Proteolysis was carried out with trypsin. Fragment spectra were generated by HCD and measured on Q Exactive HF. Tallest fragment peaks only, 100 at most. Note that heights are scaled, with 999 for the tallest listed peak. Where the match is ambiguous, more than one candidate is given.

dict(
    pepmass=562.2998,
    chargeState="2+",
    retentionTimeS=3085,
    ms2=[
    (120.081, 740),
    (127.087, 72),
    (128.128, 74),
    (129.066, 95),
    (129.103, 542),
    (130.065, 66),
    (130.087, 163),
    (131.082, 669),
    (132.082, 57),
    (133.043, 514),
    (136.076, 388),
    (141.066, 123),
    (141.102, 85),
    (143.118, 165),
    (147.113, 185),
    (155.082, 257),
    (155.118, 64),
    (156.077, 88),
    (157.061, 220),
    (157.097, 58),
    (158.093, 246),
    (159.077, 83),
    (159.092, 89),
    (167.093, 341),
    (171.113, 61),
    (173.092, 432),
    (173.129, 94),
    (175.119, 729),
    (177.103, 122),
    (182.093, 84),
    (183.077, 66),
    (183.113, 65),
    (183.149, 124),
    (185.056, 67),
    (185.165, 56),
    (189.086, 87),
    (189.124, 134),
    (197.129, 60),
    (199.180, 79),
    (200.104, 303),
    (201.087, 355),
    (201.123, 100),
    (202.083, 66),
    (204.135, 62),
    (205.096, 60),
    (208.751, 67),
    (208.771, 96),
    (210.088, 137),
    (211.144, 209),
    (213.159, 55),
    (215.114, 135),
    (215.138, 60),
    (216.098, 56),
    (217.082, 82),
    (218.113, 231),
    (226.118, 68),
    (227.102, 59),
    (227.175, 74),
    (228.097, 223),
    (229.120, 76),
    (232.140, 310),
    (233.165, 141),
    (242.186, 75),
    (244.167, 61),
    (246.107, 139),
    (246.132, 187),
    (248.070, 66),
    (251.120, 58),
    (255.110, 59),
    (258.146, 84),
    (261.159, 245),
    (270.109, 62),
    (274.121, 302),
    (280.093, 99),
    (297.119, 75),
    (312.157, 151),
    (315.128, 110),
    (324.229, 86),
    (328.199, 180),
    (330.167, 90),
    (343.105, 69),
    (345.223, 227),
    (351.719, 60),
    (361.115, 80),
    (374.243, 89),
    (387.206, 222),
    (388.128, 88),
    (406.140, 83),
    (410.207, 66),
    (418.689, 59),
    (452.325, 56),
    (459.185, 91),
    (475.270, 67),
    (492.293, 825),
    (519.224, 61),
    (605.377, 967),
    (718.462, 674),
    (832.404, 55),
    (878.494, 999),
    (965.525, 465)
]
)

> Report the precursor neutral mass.
The calculation (m/z − 1.00728) × 2 returns 1122.585 Da.

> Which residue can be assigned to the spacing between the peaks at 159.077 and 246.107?
With a residue mass of 87.032, serine (S) matches the gap of 87.030.

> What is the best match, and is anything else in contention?
(+57.02)-TSC(+57.02)LLFLGR
Probability correct: 90%

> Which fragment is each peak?
120.08 = F immonium | 131.08 = a1+ | 133.04 = C(cam) immonium | 143.12 = int(LG-CO) | 158.09 = y1-NH3+ | 159.08 = b1+ | 171.11 = int(LG) | 175.12 = y1+ | 199.18 = int(LL-CO) | 215.11 = y2-NH3+ | 218.11 = a2+ | 227.18 = int(LL) | 228.10 = b2-H2O+ | 232.14 = y2+ | 233.17 = int(LF-CO) | 246.11 = b2+ | 248.07 = int(SC(+57.02)) | 261.16 = int(LF) | 274.12 = int(C(+57.02)L) | 328.20 = y3-NH3+ | 345.22 = y3+ | 374.24 = int(LLF) | 387.21 = int(C(+57.02)LL) | 388.13 = b3-H2O+ | 406.14 = b3+ | 475.27 = y4-NH3+ | 492.29 = y4+ | 519.22 = b4+ | 605.38 = y5+ | 718.46 = y6+ | 878.49 = y7+ | 965.53 = y8+

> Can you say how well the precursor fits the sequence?
The theoretical value, m/z 562.3001, yields a relative error of -0.5 ppm.

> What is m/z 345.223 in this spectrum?
The peak at m/z 345.223 is the ion y3+, which here means the last 3 residues (LGR), charge 1+.

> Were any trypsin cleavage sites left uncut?
It has none.

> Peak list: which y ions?
y1, y2, y3, y4, y5, y6, y7 and y8.